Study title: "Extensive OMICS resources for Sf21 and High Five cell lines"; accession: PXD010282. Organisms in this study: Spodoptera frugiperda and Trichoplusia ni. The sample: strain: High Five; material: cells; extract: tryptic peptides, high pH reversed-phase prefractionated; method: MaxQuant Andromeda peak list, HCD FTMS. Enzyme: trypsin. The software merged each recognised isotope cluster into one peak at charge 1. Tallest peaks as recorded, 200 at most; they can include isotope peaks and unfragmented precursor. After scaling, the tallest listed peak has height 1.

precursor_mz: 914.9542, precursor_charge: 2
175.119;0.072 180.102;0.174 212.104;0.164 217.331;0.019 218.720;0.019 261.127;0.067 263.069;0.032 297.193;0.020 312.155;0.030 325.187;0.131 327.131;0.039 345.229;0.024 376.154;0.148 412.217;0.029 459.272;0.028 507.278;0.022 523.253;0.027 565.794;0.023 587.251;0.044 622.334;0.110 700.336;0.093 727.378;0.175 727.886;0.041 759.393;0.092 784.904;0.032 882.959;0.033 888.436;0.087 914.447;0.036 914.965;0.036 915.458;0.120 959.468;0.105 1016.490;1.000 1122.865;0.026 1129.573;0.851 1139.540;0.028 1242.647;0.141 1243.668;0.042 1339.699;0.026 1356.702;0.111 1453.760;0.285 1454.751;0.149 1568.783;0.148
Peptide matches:
1. IM(ox)DPNIIGAEHYNVAR (almost certain, 99%)
Modified residues: oxidation on M2
Calculated monoisotopic mass: 1827.8938 Da
Observed mass: 1827.894 Da
Order not shown by the fragments: I1-M2, V14-A15
Peak annotations: {"175.119": "y(1)", "212.104": "int. PN", "261.127": "b(2)", "263.069": "int. M(ox)D", "312.155": "b(3)-64", "325.187": "int. PNI", "327.131": "int. DPN", "345.229": "y(3)", "376.154": "b(3)", "459.272": "y(4)", "523.253": "b(5)-64", "587.251": "b(5)", "622.334": "y(5)", "700.336": "b(6)", "727.378": "y(13)(2+)", "727.886": "y(13)(2+) 13C", "759.393": "y(6)", "784.904": "y(14)(2+)", "882.959": "prec-64(2+)", "888.436": "y(7)", "959.468": "y(8)", "1016.490": "y(9)", "1129.573": "y(10)", "1242.647": "y(11)", "1339.699": "y(12)-17", "1356.702": "y(12)", "1453.760": "y(13)", "1454.751": "y(13) 13C", "1568.783": "y(14)"}